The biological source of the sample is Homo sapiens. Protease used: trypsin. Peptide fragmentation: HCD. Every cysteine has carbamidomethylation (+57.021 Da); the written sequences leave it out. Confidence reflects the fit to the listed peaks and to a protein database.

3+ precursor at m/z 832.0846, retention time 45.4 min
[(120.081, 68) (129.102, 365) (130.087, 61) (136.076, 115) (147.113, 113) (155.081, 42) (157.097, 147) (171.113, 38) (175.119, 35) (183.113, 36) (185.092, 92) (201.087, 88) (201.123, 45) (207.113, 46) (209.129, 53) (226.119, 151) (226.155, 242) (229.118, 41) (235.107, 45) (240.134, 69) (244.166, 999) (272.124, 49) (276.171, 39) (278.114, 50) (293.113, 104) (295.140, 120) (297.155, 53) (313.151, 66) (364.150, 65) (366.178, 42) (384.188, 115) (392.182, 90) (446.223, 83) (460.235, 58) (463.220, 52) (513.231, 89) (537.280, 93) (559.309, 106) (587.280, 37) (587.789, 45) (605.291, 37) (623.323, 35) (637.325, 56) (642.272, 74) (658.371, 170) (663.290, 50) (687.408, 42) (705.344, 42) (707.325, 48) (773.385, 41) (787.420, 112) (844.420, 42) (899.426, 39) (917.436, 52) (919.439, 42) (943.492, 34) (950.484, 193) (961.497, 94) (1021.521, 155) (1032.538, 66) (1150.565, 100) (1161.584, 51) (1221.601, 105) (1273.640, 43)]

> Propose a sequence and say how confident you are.
  SPQAEEKFKEVAEAYEVLSDPK 0.99

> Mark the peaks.
imm F = 120.08 | y1-H2O = 129.10 | y1-NH3 = 130.09 | imm Y = 136.08 | y1 = 147.11 | a2 = 157.10 | internal VA = 171.11 | internal LS-H2O = 183.11 | b2 = 185.09 | internal AE = 201.09 | internal LS = 201.12 | internal AY-CO = 207.11 | internal PQ = 226.12 | y2-H2O = 226.16 | internal EV = 229.12 | internal AY = 235.11 | y2 = 244.17 | internal AEA = 272.12 | internal KF = 276.17 | internal YE = 293.11 | b3-H2O = 295.14 | internal PQA = 297.16 | b3 = 313.15 | internal EAY = 364.15 | b4-H2O = 366.18 | b4 = 384.19 | internal YEV = 392.18 | y4 = 446.22 | internal AYEV = 463.22 | b5 = 513.23 | y5 = 559.31 | b10(2+) = 587.79 | b11(2+) = 637.33 | b6 = 642.27 | y6 = 658.37 | y7 = 787.42 | b8-H2O = 899.43 | b8 = 917.44 | y8 = 950.48 | y9 = 1021.52 | y10 = 1150.57 | y11 = 1221.60 | b11 = 1273.64

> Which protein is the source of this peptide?
DnaJ homolog subfamily B member 4 (DNAJB4, Q9UDY4), residues 38 to 59.

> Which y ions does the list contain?
y1, y2, y4, y5, y6, y7, y8, y9, y10 and y11.

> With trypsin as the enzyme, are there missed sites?
2 (after K7 and K9).

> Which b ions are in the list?
b2, b3, b4, b5, b6, b8, b10 and b11.